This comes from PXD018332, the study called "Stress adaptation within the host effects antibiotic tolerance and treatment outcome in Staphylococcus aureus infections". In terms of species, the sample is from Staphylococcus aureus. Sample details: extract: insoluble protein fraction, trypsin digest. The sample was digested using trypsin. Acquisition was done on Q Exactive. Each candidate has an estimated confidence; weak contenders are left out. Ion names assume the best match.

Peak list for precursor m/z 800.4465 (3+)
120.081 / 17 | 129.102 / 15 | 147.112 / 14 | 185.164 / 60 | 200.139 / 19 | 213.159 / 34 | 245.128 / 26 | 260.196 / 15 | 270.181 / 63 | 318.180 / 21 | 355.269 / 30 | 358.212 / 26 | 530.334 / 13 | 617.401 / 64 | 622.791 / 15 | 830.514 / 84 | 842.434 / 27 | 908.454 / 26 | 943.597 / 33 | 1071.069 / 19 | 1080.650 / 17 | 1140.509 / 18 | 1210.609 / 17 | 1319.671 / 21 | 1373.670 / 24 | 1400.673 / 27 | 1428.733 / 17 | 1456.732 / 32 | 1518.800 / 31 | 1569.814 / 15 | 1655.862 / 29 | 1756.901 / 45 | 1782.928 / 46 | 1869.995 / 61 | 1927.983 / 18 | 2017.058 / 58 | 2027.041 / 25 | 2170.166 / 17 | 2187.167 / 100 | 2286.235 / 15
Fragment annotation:
147.112 y1 +K
260.196 y2 +L
617.401 y5 +PFL
830.514 y8 +GGV
943.597 y9 +I
1080.650 y10 +H
1518.800 y14
1655.862 y15 +H
1756.901 y16 +T
1869.995 y17 +I
2017.058 y18 +F
2187.167 y20 +GL
2286.235 y21 +V
213.159 b2 +IV
270.181 b3 +G
530.334 b5 +LF
1319.671 b12
1456.732 b13 +H
1569.814 b14 +I
842.434 b16^2+ +GG
1782.928 b17 +V
2027.041 b19 +PF
129.102 y1-18
355.269 y3-18
185.164 a2
1428.733 a13
245.128 internal-PF
318.180 internal-GLF
358.212 internal-PFL
120.081 imm(F)
Ranking:
1. IVGLFITHGHEDHIGGVPFLLK - 0.99
Mods: none
Molecular formula: C114H175N29O28
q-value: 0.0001
Organism: Staphylococcus aureus
Neutral mass: 2398.318 Da
Order taken from the database: G9-D12, P18-F19